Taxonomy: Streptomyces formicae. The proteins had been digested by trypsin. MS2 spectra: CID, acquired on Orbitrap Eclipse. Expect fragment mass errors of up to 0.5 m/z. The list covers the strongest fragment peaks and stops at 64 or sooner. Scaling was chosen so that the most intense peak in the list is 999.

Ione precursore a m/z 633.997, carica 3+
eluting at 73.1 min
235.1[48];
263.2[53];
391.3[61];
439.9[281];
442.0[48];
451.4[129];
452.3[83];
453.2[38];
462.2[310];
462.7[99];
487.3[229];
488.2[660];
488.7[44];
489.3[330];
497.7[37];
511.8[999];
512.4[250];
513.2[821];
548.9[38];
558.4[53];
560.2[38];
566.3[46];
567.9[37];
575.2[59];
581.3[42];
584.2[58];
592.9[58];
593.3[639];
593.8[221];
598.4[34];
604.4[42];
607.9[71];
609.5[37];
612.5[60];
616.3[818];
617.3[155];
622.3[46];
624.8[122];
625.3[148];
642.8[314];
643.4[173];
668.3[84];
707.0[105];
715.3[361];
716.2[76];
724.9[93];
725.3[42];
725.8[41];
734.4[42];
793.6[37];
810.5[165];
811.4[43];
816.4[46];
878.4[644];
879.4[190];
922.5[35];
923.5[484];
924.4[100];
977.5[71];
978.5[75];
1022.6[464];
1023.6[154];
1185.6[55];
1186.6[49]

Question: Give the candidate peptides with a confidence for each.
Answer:
#1 (tmtpro)-FEGDGLVYVQPSER (0.99)

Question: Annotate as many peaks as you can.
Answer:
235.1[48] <n/a>;
263.2[53] <n/a>;
391.3[61] <y3>;
439.9[281] <y7 2+>;
442.0[48] <n/a>;
451.4[129] <n/a>;
452.3[83] <n/a>;
453.2[38] <n/a>;
462.2[310] <b6 2+>;
462.7[99] <n/a>;
487.3[229] <n/a>;
488.2[660] <y4>;
488.7[44] <n/a>;
489.3[330] <n/a>;
497.7[37] <n/a>;
511.8[999] <b7 2+>;
512.4[250] <n/a>;
513.2[821] <n/a>;
548.9[38] <n/a>;
558.4[53] <n/a>;
560.2[38] <n/a>;
566.3[46] <n/a>;
567.9[37] <n/a>;
575.2[59] <n/a>;
581.3[42] <b2>;
584.2[58] <n/a>;
592.9[58] <n/a>;
593.3[639] <b8 2+>;
593.8[221] <n/a>;
598.4[34] <n/a>;
604.4[42] <n/a>;
607.9[71] <n/a>;
609.5[37] <n/a>;
612.5[60] <n/a>;
616.3[818] <y5>;
617.3[155] <y5 iso1>;
622.3[46] <n/a>;
624.8[122] <n/a>;
625.3[148] <n/a>;
642.8[314] <b9 2+>;
643.4[173] <n/a>;
668.3[84] <n/a>;
707.0[105] <b10 2+>;
715.3[361] <y6>;
716.2[76] <y6 iso1>;
724.9[93] <y13 2+>;
725.3[42] <n/a>;
725.8[41] <n/a>;
734.4[42] <n/a>;
793.6[37] <n/a>;
810.5[165] <b5>;
811.4[43] <b5 iso1>;
816.4[46] <n/a>;
878.4[644] <y7>;
879.4[190] <y7 iso1>;
922.5[35] <n/a>;
923.5[484] <b6>;
924.4[100] <b6 iso1>;
977.5[71] <y8>;
978.5[75] <n/a>;
1022.6[464] <b7>;
1023.6[154] <b7 iso1>;
1185.6[55] <b8>;
1186.6[49] <b8 iso1>

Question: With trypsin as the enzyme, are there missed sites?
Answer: Missed cleavages: none.

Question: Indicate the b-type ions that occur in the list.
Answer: b2, b5, b6, b7, b8, b9 and b10.

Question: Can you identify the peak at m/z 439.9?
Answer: m/z 439.9 is due to y7 2+, that is, the last 7 residues (YVQPSER), charge 2+.

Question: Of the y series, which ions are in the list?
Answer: y3, y4, y5, y6, y7, y8 and y13.